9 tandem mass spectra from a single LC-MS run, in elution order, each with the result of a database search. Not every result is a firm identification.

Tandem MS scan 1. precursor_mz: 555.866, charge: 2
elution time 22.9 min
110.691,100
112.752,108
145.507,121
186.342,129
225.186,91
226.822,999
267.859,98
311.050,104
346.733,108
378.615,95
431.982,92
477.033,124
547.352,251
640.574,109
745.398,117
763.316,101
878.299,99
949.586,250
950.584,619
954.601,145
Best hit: unidentified
Precursor neutral mass: 1109.717 Da

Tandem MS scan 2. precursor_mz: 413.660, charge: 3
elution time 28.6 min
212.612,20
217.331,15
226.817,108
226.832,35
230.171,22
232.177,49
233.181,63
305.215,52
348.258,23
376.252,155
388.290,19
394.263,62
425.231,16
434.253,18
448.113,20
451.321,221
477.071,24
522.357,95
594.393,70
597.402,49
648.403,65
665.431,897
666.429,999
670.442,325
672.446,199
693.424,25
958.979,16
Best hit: no reliable match
Precursor neutral mass: 1237.958 Da

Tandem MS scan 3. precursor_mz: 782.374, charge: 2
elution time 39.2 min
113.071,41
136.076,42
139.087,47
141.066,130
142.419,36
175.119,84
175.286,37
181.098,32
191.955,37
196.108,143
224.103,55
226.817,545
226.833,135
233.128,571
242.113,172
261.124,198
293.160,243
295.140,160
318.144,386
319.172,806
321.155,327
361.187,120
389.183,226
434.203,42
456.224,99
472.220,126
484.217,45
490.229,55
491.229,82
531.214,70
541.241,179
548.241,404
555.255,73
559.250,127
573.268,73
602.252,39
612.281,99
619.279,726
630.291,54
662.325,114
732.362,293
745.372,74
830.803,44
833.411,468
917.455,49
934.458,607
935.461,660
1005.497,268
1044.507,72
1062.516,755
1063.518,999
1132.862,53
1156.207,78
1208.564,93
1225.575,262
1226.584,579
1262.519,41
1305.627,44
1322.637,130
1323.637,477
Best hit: none found
Precursor neutral mass: 1562.733 Da

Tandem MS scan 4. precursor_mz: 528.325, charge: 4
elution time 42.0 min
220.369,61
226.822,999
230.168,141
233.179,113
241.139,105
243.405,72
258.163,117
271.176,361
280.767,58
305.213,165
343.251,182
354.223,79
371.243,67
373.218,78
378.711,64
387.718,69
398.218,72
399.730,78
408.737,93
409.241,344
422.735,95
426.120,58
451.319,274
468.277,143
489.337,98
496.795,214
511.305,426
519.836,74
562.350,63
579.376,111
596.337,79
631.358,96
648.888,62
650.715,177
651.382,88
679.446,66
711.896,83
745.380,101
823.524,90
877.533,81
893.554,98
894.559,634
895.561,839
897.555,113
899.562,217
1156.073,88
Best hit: unassigned
Precursor neutral mass: 2109.271 Da

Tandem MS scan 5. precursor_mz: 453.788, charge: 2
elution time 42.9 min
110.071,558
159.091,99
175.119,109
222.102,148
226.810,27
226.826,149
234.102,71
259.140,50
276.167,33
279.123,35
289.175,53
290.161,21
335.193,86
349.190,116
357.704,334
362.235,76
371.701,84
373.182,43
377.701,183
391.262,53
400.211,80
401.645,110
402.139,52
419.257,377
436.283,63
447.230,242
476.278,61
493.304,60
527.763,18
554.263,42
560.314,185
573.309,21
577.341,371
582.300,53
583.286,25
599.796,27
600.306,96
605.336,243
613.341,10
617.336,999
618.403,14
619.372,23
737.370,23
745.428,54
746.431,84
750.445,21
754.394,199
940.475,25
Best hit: no confident match
Precursor neutral mass: 905.561 Da
A peptide near this m/z would explain some peaks: (+304.21)-GGWHGLGNTR [z=3] - y1 175.119, y2 276.167, b2 419.257, y4 447.230, y5 560.314, b3 605.336, y6 617.336, y7 754.394, y8 940.475

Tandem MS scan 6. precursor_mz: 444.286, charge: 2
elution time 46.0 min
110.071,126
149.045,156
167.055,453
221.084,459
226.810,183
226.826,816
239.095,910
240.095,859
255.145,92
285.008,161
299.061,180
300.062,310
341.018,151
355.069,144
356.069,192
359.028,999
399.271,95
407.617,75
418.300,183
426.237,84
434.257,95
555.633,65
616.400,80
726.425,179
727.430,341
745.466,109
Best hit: unidentified
Precursor neutral mass: 886.557 Da

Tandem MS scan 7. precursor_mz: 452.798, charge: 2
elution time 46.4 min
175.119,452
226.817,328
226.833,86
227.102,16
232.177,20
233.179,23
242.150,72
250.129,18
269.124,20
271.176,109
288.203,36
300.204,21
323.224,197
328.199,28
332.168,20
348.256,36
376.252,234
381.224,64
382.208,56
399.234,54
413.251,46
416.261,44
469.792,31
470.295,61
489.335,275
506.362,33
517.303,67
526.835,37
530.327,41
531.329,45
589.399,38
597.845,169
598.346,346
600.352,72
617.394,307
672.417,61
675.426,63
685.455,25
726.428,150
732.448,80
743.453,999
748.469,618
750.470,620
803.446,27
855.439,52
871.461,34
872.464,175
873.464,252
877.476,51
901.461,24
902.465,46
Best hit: unidentified
Precursor neutral mass: 903.581 Da

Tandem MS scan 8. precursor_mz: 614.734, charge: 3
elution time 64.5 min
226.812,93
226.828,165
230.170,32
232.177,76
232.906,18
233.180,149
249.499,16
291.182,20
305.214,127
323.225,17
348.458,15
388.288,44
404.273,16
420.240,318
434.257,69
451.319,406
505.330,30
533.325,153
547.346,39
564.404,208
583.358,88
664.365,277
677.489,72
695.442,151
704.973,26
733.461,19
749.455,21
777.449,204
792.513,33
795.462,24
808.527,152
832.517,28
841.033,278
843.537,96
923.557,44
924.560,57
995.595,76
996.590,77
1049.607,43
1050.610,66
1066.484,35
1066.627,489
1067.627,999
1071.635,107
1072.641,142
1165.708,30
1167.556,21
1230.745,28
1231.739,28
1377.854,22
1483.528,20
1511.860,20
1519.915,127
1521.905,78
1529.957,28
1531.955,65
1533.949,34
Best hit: (+304.21)-EIAK(+304.21)DIIK(+304.21), 95%
Intensity explained: 18%
Precursor neutral mass: 1841.180 Da
What each peak is:
451.319	y1
564.404	y2
677.489	y3
792.513	y4
704.973	y7++
434.257	b1
547.346	b2
1165.708	b5
583.358	b5++
305.214	tag ion

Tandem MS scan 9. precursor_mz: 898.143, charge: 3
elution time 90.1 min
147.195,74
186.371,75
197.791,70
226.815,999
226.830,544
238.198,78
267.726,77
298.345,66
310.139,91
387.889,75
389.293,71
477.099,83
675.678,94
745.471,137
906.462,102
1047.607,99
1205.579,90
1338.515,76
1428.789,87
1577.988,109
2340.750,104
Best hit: unassigned
Precursor neutral mass: 2691.407 Da

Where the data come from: Biological source: Bdellovibrio bacteriovorus HD100. Experimental condition: strain: HD100 and K-12 MG1655; material: cell pellet; genotype: wild type; medium: Ca/HEPES buffer. Protease: trypsin. Mass spectrometer used: Orbitrap Fusion Lumos.